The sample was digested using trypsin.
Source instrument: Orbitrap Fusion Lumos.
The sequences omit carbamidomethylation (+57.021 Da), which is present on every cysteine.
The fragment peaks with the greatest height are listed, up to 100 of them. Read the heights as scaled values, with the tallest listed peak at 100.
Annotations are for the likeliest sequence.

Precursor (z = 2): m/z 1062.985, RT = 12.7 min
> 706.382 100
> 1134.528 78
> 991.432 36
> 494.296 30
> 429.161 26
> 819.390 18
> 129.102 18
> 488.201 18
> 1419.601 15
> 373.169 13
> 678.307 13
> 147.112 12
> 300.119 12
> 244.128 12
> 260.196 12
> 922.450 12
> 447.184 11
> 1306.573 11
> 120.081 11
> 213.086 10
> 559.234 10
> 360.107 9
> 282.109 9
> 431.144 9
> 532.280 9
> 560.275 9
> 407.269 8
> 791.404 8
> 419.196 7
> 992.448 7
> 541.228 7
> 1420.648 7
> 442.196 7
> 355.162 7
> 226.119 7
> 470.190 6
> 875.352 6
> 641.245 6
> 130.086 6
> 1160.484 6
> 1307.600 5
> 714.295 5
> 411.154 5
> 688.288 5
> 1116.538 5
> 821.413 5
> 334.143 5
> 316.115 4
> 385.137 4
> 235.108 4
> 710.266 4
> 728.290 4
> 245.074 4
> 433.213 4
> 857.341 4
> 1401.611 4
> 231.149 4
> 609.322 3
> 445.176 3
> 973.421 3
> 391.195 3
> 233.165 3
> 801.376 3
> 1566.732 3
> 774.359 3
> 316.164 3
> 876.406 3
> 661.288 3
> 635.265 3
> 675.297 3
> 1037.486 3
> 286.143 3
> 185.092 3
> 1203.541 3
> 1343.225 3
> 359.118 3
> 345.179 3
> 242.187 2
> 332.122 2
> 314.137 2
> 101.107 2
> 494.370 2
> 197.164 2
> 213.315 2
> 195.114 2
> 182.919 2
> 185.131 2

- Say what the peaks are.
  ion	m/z
y1 +K	147.112
y2 +L	260.196
y3 +F	407.269
y4 +S	494.296
y5 +D	609.322
y6 +P	706.382
y7 +D	821.413
y8 +T	922.450
y9 +D	1037.486
y10 +P	1134.528
y12 +GD	1306.573
y14 +FL	1566.732
b2 +KD	244.128
b3 +E	373.169
b4 +D	488.201
b5 +A	559.234
b7 +FL	819.390
b8 +G	876.406
b9 +D	991.432
b13	1419.601
y1-H2O	129.102
y1-NH3	130.086
y2-H2O	242.187
b2-H2O	226.119
b3-H2O	355.162
b4-H2O	470.190
b5-H2O	541.228
b6-H2O	688.288
b7-H2O	801.376
b9-H2O	973.421
a1	101.107
a3	345.179
DP-CO internal	185.092
DP internal	213.086
SF internal	235.108
DE internal	245.074
PDS-H2O internal	282.109
PDS internal	300.119
EDA internal	316.115
GDPD internal	385.137
DPDT internal	429.161
PDSF internal	447.184
immonium F	120.081

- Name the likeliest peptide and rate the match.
  KDEDAFLGDPDTDPDSFLK, probability 99%